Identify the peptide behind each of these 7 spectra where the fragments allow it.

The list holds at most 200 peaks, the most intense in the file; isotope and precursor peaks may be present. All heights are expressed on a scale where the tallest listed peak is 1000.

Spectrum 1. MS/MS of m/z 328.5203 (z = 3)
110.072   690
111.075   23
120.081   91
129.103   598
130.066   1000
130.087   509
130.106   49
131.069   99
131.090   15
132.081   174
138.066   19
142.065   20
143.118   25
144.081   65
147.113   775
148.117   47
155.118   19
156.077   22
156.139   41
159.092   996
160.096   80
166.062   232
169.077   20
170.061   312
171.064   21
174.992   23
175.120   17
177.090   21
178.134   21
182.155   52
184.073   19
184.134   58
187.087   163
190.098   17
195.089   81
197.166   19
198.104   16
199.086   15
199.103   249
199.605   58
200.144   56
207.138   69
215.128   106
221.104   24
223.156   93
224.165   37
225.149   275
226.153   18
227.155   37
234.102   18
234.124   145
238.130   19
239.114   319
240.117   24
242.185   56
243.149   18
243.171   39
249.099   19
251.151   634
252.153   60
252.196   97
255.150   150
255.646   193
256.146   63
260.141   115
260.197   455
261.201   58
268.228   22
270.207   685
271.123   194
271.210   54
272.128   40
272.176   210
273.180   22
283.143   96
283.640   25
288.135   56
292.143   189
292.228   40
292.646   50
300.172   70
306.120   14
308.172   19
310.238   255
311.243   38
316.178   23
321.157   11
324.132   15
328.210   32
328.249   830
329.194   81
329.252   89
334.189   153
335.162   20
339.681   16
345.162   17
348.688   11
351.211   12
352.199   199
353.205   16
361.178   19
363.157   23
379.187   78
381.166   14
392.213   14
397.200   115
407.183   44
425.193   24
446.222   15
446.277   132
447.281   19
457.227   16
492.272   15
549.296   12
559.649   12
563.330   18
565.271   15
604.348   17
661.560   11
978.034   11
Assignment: IHTWWLK (0.90)
Protein: glutaminase (pdx-2, Q1K8F5)
What each peak is: 147.113 y1 | 260.197 y2 | 446.277 y3 | 251.151 b2 | 352.199 b3 | 129.103 y1-H2O | 130.087 y1-NH3 | 242.185 y2-H2O | 243.171 y2-NH3 | 215.128 y3-NH3²⁺ | 308.172 y4-NH3²⁺ | 334.189 b3-H2O | 223.156 a2 | 407.183 int. HTW-H2O | 425.193 int. HTW | 110.072 imm. H | 159.092 imm. W | 111.075 imm. H M+1 | 130.106 y1-H2O M+1 | 131.090 y1-NH3 M+1 | 148.117 y1 M+1 | 160.096 imm. W M+1 | 252.153 b2 M+1 | 261.201 y2 M+1 | 353.205 b3 M+1 | 447.281 y3 M+1

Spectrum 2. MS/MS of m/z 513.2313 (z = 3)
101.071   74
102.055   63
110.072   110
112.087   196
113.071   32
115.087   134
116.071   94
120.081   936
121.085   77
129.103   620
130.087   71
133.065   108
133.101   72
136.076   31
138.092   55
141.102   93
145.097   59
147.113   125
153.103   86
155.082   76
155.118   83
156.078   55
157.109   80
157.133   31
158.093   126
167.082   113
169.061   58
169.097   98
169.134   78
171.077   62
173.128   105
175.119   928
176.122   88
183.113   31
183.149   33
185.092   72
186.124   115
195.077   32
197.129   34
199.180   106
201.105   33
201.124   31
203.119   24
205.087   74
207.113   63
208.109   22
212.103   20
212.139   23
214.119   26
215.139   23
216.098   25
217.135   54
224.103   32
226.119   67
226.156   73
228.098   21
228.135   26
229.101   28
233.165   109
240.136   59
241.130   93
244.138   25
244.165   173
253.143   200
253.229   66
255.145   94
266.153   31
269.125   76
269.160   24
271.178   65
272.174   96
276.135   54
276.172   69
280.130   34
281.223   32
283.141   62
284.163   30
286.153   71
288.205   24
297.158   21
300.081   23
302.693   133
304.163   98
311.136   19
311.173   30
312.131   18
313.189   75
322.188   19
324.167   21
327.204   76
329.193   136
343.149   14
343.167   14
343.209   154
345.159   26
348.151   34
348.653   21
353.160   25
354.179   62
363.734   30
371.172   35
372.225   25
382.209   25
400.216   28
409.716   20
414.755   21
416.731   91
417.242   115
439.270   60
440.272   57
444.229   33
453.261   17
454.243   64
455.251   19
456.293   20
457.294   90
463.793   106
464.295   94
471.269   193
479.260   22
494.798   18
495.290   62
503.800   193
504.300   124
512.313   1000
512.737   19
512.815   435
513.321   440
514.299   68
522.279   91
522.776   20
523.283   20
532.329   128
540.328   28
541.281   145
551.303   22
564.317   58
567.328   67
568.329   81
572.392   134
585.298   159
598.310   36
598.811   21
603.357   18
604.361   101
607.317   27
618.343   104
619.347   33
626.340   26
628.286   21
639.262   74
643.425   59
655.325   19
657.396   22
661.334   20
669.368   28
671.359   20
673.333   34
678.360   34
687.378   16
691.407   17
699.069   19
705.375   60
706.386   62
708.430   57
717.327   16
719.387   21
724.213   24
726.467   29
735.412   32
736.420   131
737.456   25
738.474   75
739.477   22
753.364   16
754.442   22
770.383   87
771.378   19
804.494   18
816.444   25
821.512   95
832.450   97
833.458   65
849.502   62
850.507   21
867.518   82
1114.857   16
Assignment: KSS[+79.9663]AVS[+79.9663]ISFQAPR (0.45); KS[+79.9663]SAVS[+79.9663]ISFQAPR (0.25); KSSAVS[+79.9663]IS[+79.9663]FQAPR (0.20)
These differ only in where the modification sits.
Protein: Uncharacterized protein (NCU00003, Q7RYA2)
What each peak is under the best match: 175.119 y1 | 272.174 y2 | 343.209 y3 | 471.269 y4 | 618.343 y5 | 705.375 y6 | 157.109 y1-H2O | 158.093 y1-NH3 | 255.145 y2-NH3 | 453.261 y4-H2O | 454.243 y4-NH3 | 228.135 b5-H3PO4²⁺ | 297.158 int. QAP | 444.229 int. FQAP | 101.071 imm. Q | 112.087 imm. R-NH3 | 120.081 imm. F | 121.085 imm. F M+1 | 176.122 y1 M+1 | 455.251 y4-NH3 M+1 | 619.347 y5 M+1

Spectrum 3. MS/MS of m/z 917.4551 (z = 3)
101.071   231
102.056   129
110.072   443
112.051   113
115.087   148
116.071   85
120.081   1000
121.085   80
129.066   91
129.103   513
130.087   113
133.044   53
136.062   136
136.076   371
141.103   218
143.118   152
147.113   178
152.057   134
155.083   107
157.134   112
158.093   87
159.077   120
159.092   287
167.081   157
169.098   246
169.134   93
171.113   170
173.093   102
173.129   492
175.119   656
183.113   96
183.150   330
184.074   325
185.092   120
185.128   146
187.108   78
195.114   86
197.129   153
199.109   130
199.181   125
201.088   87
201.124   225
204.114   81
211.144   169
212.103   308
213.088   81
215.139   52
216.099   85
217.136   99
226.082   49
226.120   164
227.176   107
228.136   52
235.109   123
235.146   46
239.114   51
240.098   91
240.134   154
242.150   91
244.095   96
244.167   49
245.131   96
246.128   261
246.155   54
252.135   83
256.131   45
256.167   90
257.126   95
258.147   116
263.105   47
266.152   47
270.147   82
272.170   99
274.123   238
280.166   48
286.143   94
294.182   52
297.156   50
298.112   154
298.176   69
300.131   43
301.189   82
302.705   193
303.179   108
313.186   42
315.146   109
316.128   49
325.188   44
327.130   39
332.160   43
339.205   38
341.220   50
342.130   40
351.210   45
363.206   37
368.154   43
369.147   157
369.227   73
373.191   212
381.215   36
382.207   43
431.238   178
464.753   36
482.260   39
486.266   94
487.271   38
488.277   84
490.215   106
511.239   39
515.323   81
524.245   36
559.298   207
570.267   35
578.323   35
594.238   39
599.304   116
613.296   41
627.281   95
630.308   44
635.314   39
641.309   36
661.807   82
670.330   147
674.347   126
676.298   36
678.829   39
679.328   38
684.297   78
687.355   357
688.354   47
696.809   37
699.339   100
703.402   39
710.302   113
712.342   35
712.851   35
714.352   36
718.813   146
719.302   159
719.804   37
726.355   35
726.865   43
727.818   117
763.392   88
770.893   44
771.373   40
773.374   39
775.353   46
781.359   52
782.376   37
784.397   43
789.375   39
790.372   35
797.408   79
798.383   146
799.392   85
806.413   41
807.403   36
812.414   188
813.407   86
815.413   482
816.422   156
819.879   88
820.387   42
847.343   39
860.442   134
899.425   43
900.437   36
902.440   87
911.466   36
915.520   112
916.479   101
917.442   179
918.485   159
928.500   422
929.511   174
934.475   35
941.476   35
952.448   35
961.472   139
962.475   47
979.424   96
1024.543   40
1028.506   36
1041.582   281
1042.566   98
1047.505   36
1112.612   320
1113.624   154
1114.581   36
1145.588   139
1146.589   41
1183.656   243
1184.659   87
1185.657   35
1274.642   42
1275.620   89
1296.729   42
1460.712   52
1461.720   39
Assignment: GLAHHNS[+79.9663]ISAANNSLAALLQQQQQR (0.45); GLAHHNSIS[+79.9663]AANNSLAALLQQQQQR (0.30); GLAHHNSISAANNS[+79.9663]LAALLQQQQQR (0.20)
These differ only in where the modification sits.
Protein: cAMP-specific phosphodiesterase (NCU00237, Q7RZX4)
What each peak is under the best match: 175.119 y1 | 303.179 y2 | 431.238 y3 | 559.298 y4 | 687.355 y5 | 815.413 y6 | 928.500 y7 | 464.753 y7²⁺ | 1041.582 y8 | 1112.612 y9 | 1183.656 y10 | 1296.729 y11 | 171.113 b2 | 242.150 b3 | 630.308 b6 | 627.281 b12²⁺ | 684.297 b13²⁺ | 727.818 b14²⁺ | 819.879 b16²⁺ | 158.093 y1-NH3 | 670.330 y5-NH3 | 798.383 y6-NH3 | 1024.543 y8-NH3 | 699.339 b7-H3PO4 | 812.414 b8-H3PO4 | 979.424 b9-H2O | 490.215 b9-H2O²⁺ | 635.314 b13-H3PO4²⁺ | 678.829 b14-H3PO4²⁺ | 718.813 b14-H2O²⁺ | 719.302 b14-NH3²⁺ | 775.353 b15-H2O²⁺ | 770.893 b16-H3PO4²⁺ | 806.413 b17-H3PO4²⁺ | 143.118 a2 | 911.466 prec-H2O³⁺ | 256.167 int. LAA | 257.126 int. AAN | 300.131 int. ANN | 316.128 int. NNS | 101.071 imm. Q | 110.072 imm. H | 679.328 b14-H3PO4²⁺ M+1 | 688.354 y5 M+1 | 719.804 b14-NH3²⁺ M+1 | 799.392 y6-NH3 M+1 | 816.422 y6 M+1 | 820.387 b16²⁺ M+1 | 929.511 y7 M+1 | 1113.624 y9 M+1 | 1184.659 y10 M+1 | 1185.657 y10 M+2

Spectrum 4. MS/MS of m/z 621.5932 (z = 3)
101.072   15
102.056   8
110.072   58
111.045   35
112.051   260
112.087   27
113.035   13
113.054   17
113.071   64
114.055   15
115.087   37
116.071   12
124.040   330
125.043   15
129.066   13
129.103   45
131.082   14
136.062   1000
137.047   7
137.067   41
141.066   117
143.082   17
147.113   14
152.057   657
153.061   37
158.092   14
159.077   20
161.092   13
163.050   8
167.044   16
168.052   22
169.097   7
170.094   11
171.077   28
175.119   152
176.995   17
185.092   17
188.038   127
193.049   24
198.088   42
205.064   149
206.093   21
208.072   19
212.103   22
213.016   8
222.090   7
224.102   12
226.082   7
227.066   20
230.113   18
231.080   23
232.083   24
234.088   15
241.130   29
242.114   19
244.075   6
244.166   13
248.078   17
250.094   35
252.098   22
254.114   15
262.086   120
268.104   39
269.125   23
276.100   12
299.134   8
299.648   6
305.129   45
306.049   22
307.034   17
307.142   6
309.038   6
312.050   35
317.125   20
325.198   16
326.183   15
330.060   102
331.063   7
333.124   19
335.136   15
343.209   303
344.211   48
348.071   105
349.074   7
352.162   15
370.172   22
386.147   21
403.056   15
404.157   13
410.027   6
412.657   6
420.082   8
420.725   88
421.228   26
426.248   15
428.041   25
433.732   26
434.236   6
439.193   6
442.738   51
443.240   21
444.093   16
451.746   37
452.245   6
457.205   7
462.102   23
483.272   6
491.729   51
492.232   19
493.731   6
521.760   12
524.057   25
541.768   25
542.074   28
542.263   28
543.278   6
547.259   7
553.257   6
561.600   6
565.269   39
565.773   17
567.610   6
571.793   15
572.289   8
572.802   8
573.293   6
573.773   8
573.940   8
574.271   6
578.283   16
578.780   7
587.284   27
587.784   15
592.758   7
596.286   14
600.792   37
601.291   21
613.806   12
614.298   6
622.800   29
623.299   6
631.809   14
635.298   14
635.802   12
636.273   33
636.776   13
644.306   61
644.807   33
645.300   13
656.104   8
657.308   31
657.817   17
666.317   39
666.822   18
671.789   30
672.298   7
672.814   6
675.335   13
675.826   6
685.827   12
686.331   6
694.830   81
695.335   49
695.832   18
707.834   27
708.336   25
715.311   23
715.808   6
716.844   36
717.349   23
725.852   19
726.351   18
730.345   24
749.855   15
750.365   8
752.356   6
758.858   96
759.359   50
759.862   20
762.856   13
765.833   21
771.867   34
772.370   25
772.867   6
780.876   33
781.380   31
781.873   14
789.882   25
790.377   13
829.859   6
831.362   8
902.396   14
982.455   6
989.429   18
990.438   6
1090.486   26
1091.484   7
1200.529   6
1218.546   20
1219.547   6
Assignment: GM[+15.9949]GATSASSDGSGRTT[+79.9663]PAR (0.80); GM[+15.9949]GATSASSDGS[+79.9663]GRTTPAR (0.10); GM[+15.9949]GATSASSDGSGRT[+79.9663]TPAR (0.05)
These differ only in where the modification sits.
Protein: Actin-related protein 2/3 complex subunit 5 (NCU03438, Q1K5B4)
What each peak is under the best match: 175.119 y1 | 343.209 y3 | 982.455 y9 | 491.729 y9²⁺ | 592.758 y11²⁺ | 636.273 y12²⁺ | 671.789 y13²⁺ | 715.311 y14²⁺ | 765.833 y15²⁺ | 829.859 y17²⁺ | 205.064 b2 | 262.086 b3 | 333.124 b4 | 158.092 y1-NH3 | 325.198 y3-H2O | 326.183 y3-NH3 | 426.248 y4-H3PO4 | 442.738 y9-H3PO4²⁺ | 587.284 y12-H3PO4²⁺ | 666.317 y14-H3PO4²⁺ | 716.844 y15-H3PO4²⁺ | 752.356 y16-H3PO4²⁺ | 780.876 y17-H3PO4²⁺ | 141.066 b2-CH4SO | 198.088 b3-CH4SO | 244.075 b3-H2O | 269.125 b4-CH4SO | 370.172 b5-CH4SO | 457.205 b6-CH4SO | 234.088 a3 | 305.129 a4 | 112.087 imm. R-NH3 | 344.211 y3 M+1 | 443.240 y9-H3PO4²⁺ M+1 | 492.232 y9²⁺ M+1 | 587.784 y12-H3PO4²⁺ M+1 | 636.776 y12²⁺ M+1 | 666.822 y14-H3PO4²⁺ M+1 | 715.808 y14²⁺ M+1 | 717.349 y15-H3PO4²⁺ M+1 | 781.380 y17-H3PO4²⁺ M+1

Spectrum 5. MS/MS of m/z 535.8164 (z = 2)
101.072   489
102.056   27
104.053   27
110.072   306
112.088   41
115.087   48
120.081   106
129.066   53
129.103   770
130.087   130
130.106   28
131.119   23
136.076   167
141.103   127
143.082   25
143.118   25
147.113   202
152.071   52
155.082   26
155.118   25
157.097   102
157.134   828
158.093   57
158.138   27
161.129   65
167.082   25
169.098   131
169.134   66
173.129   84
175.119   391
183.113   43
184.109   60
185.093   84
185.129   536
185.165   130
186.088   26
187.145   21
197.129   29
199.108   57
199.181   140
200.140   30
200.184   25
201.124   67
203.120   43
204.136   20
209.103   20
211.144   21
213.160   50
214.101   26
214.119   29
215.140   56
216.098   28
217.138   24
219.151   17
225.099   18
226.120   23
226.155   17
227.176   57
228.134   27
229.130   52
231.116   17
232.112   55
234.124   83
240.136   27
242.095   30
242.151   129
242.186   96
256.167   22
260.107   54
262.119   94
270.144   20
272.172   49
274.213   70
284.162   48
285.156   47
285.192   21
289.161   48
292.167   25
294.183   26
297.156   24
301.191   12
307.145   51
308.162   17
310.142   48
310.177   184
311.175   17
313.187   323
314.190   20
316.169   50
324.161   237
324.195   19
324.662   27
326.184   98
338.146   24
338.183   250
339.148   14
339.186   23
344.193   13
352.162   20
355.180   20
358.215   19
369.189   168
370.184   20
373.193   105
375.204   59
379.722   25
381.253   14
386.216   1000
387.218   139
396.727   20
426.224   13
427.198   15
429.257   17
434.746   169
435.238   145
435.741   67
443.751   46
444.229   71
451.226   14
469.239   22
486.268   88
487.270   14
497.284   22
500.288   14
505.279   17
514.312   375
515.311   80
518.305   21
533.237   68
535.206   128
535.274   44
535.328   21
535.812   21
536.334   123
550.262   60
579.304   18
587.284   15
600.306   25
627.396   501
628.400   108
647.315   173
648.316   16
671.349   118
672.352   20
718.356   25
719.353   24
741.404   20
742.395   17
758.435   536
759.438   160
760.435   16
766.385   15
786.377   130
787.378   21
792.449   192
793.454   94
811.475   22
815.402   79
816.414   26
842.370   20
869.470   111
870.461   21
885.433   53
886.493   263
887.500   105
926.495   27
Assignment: ALQMLKPGGR (0.90)
Protein: Methyltransferase (NCU05301, Q7S8Z9)
What each peak is: 175.119 y1 | 289.161 y3 | 386.216 y4 | 514.312 y5 | 627.396 y6 | 758.435 y7 | 379.722 y7²⁺ | 886.493 y8 | 443.751 y8²⁺ | 500.288 y9²⁺ | 185.129 b2 | 313.187 b3 | 444.229 b4 | 158.093 y1-NH3 | 369.189 y4-NH3 | 497.284 y5-NH3 | 741.404 y7-NH3 | 869.470 y8-NH3 | 435.238 y8-NH3²⁺ | 427.198 b4-NH3 | 157.134 a2 | 285.192 a3 | 535.812 prec²⁺ | 155.082 int. PG | 226.155 int. KP | 232.112 int. QM-CO | 242.151 int. LQ | 242.186 int. LK | 260.107 int. QM | 373.193 int. LQM | 101.072 imm. Q | 104.053 imm. M | 112.088 imm. R-NH3 | 158.138 a2 M+1 | 314.190 b3 M+1 | 387.218 y4 M+1 | 435.741 y8-NH3²⁺ M+1 | 515.311 y5 M+1 | 628.400 y6 M+1 | 759.438 y7 M+1 | 760.435 y7 M+2 | 887.500 y8 M+1

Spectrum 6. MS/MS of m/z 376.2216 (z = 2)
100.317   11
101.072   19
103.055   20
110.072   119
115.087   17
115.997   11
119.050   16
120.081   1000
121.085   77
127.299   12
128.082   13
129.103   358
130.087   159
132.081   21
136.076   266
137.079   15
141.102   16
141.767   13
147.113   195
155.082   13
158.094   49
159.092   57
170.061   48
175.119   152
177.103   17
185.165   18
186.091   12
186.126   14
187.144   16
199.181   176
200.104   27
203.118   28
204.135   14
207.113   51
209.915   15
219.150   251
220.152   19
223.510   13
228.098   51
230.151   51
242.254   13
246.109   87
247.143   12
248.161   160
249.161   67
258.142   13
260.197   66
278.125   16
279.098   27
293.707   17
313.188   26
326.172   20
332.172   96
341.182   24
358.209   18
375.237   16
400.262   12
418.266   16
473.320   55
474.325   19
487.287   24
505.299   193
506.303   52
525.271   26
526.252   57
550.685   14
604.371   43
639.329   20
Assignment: FVSGTLK (0.98)
Protein: Diphthine methyl ester synthase (dph-5, Q7S949)
What each peak is: 147.113 y1 | 260.197 y2 | 418.266 y4 | 505.299 y5 | 604.371 y6 | 247.143 b2 | 129.103 y1-H2O | 130.087 y1-NH3 | 487.287 y5-H2O | 219.150 a2 | 228.098 int. SGT-H2O | 246.109 int. SGT | 120.081 imm. F | 121.085 imm. F M+1 | 220.152 a2 M+1 | 506.303 y5 M+1

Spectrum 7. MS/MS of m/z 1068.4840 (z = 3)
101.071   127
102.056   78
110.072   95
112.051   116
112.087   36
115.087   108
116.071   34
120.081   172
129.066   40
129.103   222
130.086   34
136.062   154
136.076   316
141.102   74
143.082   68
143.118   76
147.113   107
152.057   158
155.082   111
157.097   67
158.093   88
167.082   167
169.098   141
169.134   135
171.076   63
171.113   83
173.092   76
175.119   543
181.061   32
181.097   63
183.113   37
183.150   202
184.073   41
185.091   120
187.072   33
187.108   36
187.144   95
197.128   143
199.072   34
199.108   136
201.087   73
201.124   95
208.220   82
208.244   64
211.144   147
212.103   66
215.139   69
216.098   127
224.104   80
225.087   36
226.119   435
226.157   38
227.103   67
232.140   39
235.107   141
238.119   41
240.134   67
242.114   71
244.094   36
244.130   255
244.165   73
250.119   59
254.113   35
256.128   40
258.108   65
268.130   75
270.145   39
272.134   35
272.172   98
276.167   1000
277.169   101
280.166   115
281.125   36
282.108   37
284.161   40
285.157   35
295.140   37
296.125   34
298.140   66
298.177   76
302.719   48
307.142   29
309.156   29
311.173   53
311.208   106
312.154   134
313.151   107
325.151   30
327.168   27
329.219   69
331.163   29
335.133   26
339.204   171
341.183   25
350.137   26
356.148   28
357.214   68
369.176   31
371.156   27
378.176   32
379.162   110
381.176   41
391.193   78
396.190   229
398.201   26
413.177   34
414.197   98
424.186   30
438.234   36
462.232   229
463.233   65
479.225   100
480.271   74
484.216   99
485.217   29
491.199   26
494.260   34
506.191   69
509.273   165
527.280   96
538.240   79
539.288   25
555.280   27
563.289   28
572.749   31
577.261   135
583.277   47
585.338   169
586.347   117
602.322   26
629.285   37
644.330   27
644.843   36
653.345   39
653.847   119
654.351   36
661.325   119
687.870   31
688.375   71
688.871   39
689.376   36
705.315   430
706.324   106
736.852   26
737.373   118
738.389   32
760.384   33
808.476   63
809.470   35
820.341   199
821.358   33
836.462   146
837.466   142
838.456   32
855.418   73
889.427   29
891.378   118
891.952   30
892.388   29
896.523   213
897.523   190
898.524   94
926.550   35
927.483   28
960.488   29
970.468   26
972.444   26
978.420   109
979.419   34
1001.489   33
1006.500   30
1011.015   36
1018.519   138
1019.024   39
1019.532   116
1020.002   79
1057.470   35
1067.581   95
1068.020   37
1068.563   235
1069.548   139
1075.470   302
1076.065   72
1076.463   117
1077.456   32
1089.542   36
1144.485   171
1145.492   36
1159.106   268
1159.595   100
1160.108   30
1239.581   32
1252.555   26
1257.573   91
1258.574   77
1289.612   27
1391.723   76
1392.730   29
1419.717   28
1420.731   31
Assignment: AATISTPLSASNGLDYASQLS[+79.9663]PSADGADADTR (0.85)
Protein: Protein transporter sec72 (NCU07658, Q7SAX4)
What each peak is: 175.119 y1 | 276.167 y2 | 391.193 y3 | 462.232 y4 | 577.261 y5 | 705.315 y7 | 820.341 y8 | 891.378 y9 | 978.420 y10 | 1075.470 y11 | 538.240 y11²⁺ | 821.358 y16²⁺ | 143.082 b2 | 244.130 b3 | 357.214 b4 | 158.093 y1-NH3 | 1057.470 y11-H2O | 1144.485 y12-H3PO4 | 572.749 y12-H3PO4²⁺ | 1257.573 y13-H3PO4 | 629.285 y13-H3PO4²⁺ | 226.119 b3-H2O | 339.204 b4-H2O | 527.280 b6-H2O | 115.087 a2 | 329.219 a4 | 238.119 int. PSA-H2O | 244.094 int. ADG | 256.128 int. PSA | 258.108 int. ADA | 280.166 int. PLS-H2O | 285.157 int. NGL | 298.177 int. PLS | 350.137 int. DYA | 371.156 int. PSAD | 101.071 imm. Q | 112.087 imm. R-NH3 | 136.076 imm. Y | 277.169 y2 M+1 | 463.233 y4 M+1 | 706.324 y7 M+1 | 892.388 y9 M+1 | 979.419 y10 M+1 | 1145.492 y12-H3PO4 M+1 | 1258.574 y13-H3PO4 M+1

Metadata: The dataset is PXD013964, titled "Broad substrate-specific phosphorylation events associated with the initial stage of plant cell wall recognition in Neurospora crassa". Sample origin: Neurospora crassa. Digested with trypsin. Spectrometer: Q Exactive.